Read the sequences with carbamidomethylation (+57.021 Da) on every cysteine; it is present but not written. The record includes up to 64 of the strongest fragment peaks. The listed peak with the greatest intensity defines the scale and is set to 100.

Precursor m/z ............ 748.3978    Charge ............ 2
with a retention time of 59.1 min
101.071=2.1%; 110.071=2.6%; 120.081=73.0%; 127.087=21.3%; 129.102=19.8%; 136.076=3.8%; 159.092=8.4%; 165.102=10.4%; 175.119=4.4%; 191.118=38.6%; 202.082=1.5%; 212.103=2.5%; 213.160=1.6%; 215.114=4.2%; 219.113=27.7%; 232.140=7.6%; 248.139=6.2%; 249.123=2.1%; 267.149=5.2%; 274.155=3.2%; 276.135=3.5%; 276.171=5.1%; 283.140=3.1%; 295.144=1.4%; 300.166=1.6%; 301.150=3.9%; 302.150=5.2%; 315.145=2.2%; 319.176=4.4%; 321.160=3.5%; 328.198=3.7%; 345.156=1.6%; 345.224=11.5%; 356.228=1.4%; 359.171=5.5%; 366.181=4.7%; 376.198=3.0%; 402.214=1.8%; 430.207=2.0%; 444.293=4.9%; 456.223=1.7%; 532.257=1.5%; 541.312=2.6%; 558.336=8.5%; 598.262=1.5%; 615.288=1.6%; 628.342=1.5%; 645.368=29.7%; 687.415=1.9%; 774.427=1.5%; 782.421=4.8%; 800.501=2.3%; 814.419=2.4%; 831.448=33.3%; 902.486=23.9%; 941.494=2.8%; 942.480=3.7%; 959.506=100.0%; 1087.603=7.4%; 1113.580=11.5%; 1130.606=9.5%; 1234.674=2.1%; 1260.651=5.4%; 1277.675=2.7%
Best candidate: AFFK(carb)GAWSNVLRG (confidence 0.99)
Intensity explained: 77%
Backbone bonds with an ion: 10 of 12
Order taken from the database: A1-F2, R12-G13
Matched peaks: 232.140 is y2 | 345.224 is y3 | 444.293 is y4 | 558.336 is y5 | 645.368 is y6 | 831.448 is y7 | 902.486 is y8 | 959.506 is y9 | 1130.606 is y10 | 1277.675 is y11 | 219.113 is b2 | 366.181 is b3 | 215.114 is y2-NH3 | 328.198 is y3-NH3 | 541.312 is y5-NH3 | 628.342 is y6-NH3 | 814.419 is y7-NH3 | 941.494 is y9-H2O | 942.480 is y9-NH3 | 1113.580 is y10-NH3 | 1260.651 is y11-NH3 | 191.118 is a2 | 202.082 is int SN | 213.160 is int VL | 267.149 is int FF-CO | 283.140 is int SNV-H2O | 295.144 is int FF | 300.166 is int K(carb)GA | 301.150 is int SNV | 315.145 is int GAW | 319.176 is int FK(carb) | 345.156 is int AWS | 376.198 is int FK(carb)G | 120.081 is imm. F | 159.092 is imm. W

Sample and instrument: The sample derives from Homo sapiens. Dissociation method: HCD.